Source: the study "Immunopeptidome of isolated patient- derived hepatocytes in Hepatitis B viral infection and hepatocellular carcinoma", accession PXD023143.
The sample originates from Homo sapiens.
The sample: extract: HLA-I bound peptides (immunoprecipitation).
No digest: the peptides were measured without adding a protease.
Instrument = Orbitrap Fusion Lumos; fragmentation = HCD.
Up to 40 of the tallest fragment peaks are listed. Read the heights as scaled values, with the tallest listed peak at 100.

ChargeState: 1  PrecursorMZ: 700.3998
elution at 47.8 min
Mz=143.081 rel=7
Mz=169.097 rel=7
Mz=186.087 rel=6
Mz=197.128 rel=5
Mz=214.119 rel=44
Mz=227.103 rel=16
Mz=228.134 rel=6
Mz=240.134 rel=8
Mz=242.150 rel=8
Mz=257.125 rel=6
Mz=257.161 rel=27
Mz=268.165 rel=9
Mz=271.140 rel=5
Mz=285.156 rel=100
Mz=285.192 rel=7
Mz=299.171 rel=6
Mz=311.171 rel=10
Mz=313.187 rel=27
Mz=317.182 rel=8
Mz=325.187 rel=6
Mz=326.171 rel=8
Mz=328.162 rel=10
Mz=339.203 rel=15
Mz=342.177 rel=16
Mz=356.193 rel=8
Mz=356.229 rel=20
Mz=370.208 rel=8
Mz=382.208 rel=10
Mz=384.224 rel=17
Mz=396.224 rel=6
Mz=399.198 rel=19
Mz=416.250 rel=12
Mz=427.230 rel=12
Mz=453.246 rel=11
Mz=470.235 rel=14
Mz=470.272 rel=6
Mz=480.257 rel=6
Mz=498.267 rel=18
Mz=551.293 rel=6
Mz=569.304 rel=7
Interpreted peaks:
m/z 143.081: b2
m/z 186.087: int GGA
m/z 214.119: b3
m/z 228.134: int AVG
m/z 242.150: y3-H2O
m/z 257.161: a4
m/z 285.156: b4
m/z 299.171: y4-H2O
m/z 313.187: int AAAV
m/z 317.182: y4
m/z 356.229: a5
m/z 384.224: b5
m/z 416.250: y5
m/z 470.272: a7
m/z 480.257: b7-H2O
m/z 498.267: b7
m/z 551.293: b8-H2O
m/z 569.304: b8
Proposed peptide: AAAAVGGAL (strong, 90%)
Mods: none
Molecular formula: C30H53N9O10
Monoisotopic mass: 699.3915 Da
Share of listed intensity explained: 61%
Bonds covered: 6 of 8
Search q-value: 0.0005
From protein: Interferon alpha-inducible protein 27-like protein 2 (IFI27L2, Q9H2X8)
Position in protein: 6-14
Species: Homo sapiens
Neutral mass: 699.393 Da